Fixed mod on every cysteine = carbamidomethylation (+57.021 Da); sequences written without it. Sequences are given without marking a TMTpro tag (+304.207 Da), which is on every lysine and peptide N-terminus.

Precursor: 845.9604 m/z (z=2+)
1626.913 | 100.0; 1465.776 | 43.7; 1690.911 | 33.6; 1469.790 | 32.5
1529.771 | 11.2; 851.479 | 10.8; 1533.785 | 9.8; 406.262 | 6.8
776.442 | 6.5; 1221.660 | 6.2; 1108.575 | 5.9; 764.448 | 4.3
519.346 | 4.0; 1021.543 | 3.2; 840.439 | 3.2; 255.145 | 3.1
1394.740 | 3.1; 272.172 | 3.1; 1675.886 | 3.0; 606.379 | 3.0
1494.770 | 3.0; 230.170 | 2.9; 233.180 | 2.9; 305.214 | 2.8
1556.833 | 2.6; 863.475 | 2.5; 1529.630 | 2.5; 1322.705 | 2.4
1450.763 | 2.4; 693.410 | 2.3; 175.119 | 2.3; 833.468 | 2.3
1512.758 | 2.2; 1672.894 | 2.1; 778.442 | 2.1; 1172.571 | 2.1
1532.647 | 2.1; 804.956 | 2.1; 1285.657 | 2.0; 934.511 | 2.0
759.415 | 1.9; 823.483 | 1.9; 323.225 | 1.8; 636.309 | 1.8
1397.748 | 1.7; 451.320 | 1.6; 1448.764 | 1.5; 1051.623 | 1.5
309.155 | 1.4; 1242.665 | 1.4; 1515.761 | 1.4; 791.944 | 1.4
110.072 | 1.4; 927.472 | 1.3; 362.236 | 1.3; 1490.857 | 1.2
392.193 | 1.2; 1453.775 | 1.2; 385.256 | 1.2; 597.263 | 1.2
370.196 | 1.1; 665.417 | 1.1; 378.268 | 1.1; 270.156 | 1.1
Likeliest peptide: TLSSASPPNM[Oxidation]LPR
Estimated probability: 90%
Calculated mass: 1689.9044 Da
Explained intensity: 32%
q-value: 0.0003
Species: Python bivittatus
Residues the ladder does not order: P7-M10
Assignments: 175.119 [y1], 255.145 [y2-NH3], 272.172 [y2], 305.214 [cleaved tag], 378.268 [a1], 385.256 [y3], 406.262 [b1], 519.346 [b2], 606.379 [b3], 665.417 [a4], 693.410 [b4], 764.448 [b5], 776.442 [y7-CH4SO], 823.483 [a6], 833.468 [b6-H2O], 840.439 [y7], 851.479 [b6], 863.475 [y8-CH4SO], 927.472 [y8], 934.511 [y9-CH4SO], 1021.543 [y10-CH4SO], 1108.575 [y11-CH4SO], 1172.571 [y11], 1221.660 [y12-CH4SO], 1242.665 [b10-CH4SO], 1285.657 [y12], 1690.911 [precursor]

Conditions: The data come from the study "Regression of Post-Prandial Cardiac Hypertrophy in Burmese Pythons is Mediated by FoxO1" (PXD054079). Species of origin: Python bivittatus. The sample: material: heart ventricle tissue; mixed: pooled feeding timepoints (TMT multiplex). Proteolytic enzyme: trypsin. The instrument was Q Exactive HF-X. Note that fragments of known charge are reported as if singly charged.